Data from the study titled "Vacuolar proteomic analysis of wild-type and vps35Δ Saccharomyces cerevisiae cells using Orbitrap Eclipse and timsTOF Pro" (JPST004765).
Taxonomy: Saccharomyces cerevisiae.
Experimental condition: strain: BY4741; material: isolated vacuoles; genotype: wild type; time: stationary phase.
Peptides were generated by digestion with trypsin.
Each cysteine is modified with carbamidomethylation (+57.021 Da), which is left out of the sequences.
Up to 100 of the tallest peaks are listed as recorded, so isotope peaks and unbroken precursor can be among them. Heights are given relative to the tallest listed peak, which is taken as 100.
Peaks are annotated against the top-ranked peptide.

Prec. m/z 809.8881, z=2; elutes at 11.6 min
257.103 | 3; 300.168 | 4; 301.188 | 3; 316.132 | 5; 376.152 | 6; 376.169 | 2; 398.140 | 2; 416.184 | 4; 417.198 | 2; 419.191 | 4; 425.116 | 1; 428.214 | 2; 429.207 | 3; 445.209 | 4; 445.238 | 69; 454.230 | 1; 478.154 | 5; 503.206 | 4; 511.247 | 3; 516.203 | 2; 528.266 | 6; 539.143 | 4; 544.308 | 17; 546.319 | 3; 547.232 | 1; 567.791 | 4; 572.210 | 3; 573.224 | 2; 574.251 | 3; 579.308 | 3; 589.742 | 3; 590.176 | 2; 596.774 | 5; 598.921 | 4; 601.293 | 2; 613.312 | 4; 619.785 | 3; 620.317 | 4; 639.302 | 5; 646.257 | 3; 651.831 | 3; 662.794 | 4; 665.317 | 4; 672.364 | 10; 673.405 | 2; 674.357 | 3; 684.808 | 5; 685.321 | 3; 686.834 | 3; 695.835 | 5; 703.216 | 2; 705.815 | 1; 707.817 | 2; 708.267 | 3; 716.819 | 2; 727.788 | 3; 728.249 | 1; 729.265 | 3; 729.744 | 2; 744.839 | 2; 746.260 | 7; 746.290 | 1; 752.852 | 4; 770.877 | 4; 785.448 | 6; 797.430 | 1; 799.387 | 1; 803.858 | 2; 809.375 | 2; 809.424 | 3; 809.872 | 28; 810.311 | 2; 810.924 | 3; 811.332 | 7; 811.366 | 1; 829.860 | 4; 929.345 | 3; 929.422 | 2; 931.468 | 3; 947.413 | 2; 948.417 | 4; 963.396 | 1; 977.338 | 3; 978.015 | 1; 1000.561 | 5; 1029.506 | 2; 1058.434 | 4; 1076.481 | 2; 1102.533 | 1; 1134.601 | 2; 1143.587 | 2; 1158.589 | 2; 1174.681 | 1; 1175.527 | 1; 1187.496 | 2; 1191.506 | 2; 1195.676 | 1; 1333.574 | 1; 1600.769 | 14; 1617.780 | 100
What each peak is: 445.238 (y4), 544.308 (y5), 672.364 (y6), 785.448 (y7), 695.835 (y13^2+), 376.152 (b3), 947.413 (b9), 428.214 (y4-NH3), 613.312 (y12-H2O^2+), 686.834 (y13-H2O^2+), 744.839 (y14-NH3^2+), 573.224 (b5-H2O), 746.260 (b7-NH3), 1058.434 (b10-NH3)
Peptide call: LDM(ox)TNDGAIQVPNSK
Chance of being right: 0.90
Elemental formula: C66H111N19O26S; Error: -3.2 ppm; Explained intensity: 27%; Bond coverage: 6 of 14; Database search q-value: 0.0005; From protein: Peroxisomal membrane protein PEX30 (PEX30, Q06169); Measured neutral mass: 1617.762 Da